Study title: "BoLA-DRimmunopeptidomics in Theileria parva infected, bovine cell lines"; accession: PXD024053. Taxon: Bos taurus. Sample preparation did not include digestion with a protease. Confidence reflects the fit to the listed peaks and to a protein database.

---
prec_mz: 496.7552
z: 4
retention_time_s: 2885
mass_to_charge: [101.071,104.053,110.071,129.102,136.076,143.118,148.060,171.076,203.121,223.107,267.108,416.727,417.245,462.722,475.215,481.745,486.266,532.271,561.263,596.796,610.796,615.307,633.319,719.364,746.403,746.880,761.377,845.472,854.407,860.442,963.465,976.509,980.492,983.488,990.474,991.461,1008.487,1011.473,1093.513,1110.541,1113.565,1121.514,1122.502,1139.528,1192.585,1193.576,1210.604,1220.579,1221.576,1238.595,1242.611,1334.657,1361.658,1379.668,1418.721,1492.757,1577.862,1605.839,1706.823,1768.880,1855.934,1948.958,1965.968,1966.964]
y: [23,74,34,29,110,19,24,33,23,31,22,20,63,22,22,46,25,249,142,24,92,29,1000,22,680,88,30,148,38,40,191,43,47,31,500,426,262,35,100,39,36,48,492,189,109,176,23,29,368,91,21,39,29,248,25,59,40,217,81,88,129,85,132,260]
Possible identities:
* QSYLIHEHMVITDRIE, probability 99%
Theoretical neutral mass: 1982.9884 Da
Error: +1.7 ppm
Matched intensity: 79%
Backbone bonds with an ion: 13 of 15
Protein match: Integral membrane protein 2B (ITM2B, Q3T0P7)
Location: 195-210
Protein's organism: Bos taurus
Residues whose order the peaks leave open: S2-Y3, R14-I15
Peak identities:
* 101.071 = a1
* 104.053 = imm(M)
* 110.071 = imm(H)
* 136.076 = imm(Y)
* 148.060 = y1
* 267.108 = internal HE
* 417.245 = y3
* 475.215 = b4-NH3
* 486.266 = internal ITDR
* 532.271 = y4
* 561.263 = b9-H2O^2+
* 610.796 = b10-H2O^2+
* 615.307 = y5-H2O
* 633.319 = y5
* 746.403 = y6
* 746.880 = y12^2+
* 845.472 = y7
* 854.407 = b7-NH3
* 976.509 = y8
* 980.492 = a8
* 990.474 = b8-H2O
* 991.461 = b8-NH3
* 1008.487 = b8
* 1113.565 = y9
* 1121.514 = b9-H2O
* 1122.502 = b9-NH3
* 1139.528 = b9
* 1210.604 = a10
* 1220.579 = b10-H2O
* 1221.576 = b10-NH3
* 1238.595 = b10
* 1242.611 = y10
* 1334.657 = b11-NH3
* 1361.658 = y11-H2O
* 1379.668 = y11
* 1492.757 = y12
* 1605.839 = y13
* 1706.823 = b14-NH3
* 1855.934 = y15